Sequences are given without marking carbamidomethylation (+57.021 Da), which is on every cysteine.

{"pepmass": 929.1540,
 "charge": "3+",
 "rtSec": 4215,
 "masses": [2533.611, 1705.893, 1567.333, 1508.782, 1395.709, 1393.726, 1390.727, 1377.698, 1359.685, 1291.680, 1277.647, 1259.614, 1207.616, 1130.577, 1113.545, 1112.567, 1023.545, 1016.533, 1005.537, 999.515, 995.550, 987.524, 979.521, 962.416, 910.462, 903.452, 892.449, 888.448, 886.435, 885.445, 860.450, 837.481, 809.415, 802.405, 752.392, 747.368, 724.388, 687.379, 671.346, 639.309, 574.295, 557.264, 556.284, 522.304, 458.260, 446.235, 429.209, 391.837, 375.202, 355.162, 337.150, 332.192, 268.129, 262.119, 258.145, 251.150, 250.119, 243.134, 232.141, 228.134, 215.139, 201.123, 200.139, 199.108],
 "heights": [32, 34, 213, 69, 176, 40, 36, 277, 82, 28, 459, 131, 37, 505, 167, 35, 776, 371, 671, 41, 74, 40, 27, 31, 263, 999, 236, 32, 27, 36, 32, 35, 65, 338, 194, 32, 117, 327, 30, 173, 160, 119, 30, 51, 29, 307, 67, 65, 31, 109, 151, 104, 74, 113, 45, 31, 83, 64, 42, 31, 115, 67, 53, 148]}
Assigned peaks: {"internal PT": 199.108, "internal NL-CO": 200.139, "internal SL": 201.123, "internal TI": 215.139, "internal NL": 228.134, "internal IH": 251.150, "y2-NH3": 258.145, "internal FN": 262.119, "y3": 332.192, "internal LFN": 375.202, "y4-NH3": 429.209, "y4": 446.235, "y5-NH3": 557.264, "y5": 574.295, "b6": 639.309, "y6": 687.379, "b7": 752.392, "y7": 802.405, "b8": 809.415, "b9-H2O": 892.449, "y8": 903.452, "b9": 910.462, "a10": 995.550, "y9-NH3": 999.515, "b10-H2O": 1005.537, "y9": 1016.533, "b10": 1023.545, "y10-H2O": 1112.567, "y10-NH3": 1113.545, "y10": 1130.577, "y11": 1277.647, "y24-NH3++": 1291.680, "b14-H2O": 1377.698, "y12": 1390.727, "b14": 1395.709, "b15": 1508.782}
Peptide call: ADTTIHLGTLPTSSLFNLTDLQNGQK [secure]
Modified residues: none; Molecular formula: C121H197N33O42; Cleavages seen: 15 of 25; Organism: Schistosoma mansoni; Neutral mass: 2784.440 Da; Order not fixed by the main ion series: A1-H6, P11-S14, G24-K26

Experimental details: Organism: Schistosoma mansoni. Sample conditions: material: esophageal fragment; time: adult, 45 days after mouse infection. The protease used was trypsin.